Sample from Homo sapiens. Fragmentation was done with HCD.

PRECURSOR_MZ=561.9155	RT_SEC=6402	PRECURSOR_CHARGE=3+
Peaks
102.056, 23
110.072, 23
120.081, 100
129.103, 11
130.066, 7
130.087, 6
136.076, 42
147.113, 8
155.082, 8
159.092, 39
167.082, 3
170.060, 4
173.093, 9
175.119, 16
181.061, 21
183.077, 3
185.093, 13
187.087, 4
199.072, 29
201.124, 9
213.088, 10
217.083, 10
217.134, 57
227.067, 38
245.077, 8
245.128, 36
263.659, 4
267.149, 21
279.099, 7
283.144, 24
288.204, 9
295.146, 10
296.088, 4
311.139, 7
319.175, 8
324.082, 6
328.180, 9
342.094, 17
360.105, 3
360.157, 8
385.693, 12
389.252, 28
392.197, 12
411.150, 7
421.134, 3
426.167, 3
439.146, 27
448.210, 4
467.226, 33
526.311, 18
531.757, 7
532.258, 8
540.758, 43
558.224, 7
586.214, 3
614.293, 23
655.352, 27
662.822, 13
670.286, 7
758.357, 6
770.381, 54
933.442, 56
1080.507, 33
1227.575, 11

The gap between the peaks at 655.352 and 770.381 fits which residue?
gap=115.029; residue=aspartate (D); residue mass=115.027

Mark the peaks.
120.081: imm F, 217.134: int(PF-CO), 933.442: y7+, 770.381: y6+, 540.758: y8++, 136.076: imm Y, 227.067: b2-H2O+, 245.128: int(PF), 1080.507: y8+, 467.226: y7++, 389.252: y3+, 655.352: y5+, 439.146: b4-H2O+, 283.144: int(FY-CO), 102.056: a1+, 614.293: y9++, 110.072: imm H, 267.149: int(FF-CO), 526.311: y4+, 342.094: b3-H2O+, 175.119: y1+, 662.822: y10++, 185.093: int(DP-CO), 392.197: int(PFF), 385.693: y6++, 1227.575: y9+, 295.146: int(FF), 213.088: int(DP), 217.083: a2+, 328.180: y5++, 288.204: y2+, 532.258: y8-H2O++ iso1, 319.175: y5-H2O++, 245.077: b2+, 360.157: int(DPF), 531.757: y8-H2O++, 311.139: int(FY), 670.286: int(PFFYD), 279.099: int(YD), 263.659: y4++, 586.214: b5-H2O+, 426.167: int(FYD), 360.105: b3+

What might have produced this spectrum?
EDDPFFYDEHTLR
Certainty: near certain